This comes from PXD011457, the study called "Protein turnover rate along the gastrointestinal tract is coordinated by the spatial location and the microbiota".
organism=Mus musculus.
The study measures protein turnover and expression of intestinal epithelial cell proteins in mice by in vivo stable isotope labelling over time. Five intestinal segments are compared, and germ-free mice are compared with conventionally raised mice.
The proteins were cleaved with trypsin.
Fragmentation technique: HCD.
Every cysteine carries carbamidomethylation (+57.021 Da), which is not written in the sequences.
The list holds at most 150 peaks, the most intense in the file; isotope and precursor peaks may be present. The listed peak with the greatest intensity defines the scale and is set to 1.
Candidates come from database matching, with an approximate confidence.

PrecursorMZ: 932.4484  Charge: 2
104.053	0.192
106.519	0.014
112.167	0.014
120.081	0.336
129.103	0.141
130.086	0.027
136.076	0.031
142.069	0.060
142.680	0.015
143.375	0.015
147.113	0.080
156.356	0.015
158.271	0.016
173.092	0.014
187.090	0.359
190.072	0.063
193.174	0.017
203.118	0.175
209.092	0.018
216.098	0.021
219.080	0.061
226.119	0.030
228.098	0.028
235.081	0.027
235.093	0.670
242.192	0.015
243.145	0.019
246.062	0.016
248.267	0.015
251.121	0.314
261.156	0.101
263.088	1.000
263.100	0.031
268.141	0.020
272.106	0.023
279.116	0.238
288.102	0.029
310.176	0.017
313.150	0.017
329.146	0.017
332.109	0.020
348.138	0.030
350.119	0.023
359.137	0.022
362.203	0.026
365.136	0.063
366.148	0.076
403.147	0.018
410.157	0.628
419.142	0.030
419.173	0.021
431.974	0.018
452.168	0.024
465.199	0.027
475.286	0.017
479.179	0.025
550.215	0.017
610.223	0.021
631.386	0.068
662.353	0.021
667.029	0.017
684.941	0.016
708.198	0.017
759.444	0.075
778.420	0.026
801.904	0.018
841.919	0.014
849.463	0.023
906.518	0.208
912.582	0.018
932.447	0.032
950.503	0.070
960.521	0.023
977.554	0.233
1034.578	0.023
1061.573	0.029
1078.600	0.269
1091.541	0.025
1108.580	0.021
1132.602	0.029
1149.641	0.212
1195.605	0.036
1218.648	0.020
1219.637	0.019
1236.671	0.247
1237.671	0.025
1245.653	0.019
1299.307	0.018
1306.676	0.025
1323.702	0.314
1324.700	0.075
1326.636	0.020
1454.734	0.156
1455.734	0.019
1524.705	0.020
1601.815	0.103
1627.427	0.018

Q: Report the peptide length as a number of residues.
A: The peptide has 16 residues.

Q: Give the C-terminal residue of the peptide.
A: Lysine (K)

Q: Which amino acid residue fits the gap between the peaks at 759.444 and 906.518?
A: Measured gap 147.074 versus residue mass 147.068: a match to phenylalanine (F).

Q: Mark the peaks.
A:
147.113 y1
261.156 y2
362.203 y3
475.286 y4
631.386 y5
759.444 y6
906.518 y7
977.554 y8
1078.600 y9
1149.641 y10
1236.671 y11
1323.702 y12
662.353 y12++
1454.734 y13
1601.815 y14
263.088 b2
410.157 b3
129.103 y1-H2O
130.086 y1-NH3
243.145 y2-H2O
960.521 y8-NH3
1061.573 y9-NH3
1132.602 y10-NH3
1218.648 y11-H2O
1306.676 y12-NH3
610.223 b5-H2O
235.093 a2
932.447 parent++
173.092 internal-AT
216.098 internal-TN
219.080 internal-MS
251.121 internal-MF-CO
279.116 internal-MF
348.138 internal-FMS-H2O
366.148 internal-FMS
104.053 immonium M
120.081 immonium F
1237.671 y11 iso1
1324.700 y12 iso1
1455.734 y13 iso1

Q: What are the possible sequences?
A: MMFMSSATAFQRITNK (confidence 0.99)

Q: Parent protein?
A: Microsomal glutathione S-transferase 1 (Mgst1, Q91VS7), residues 27 to 42.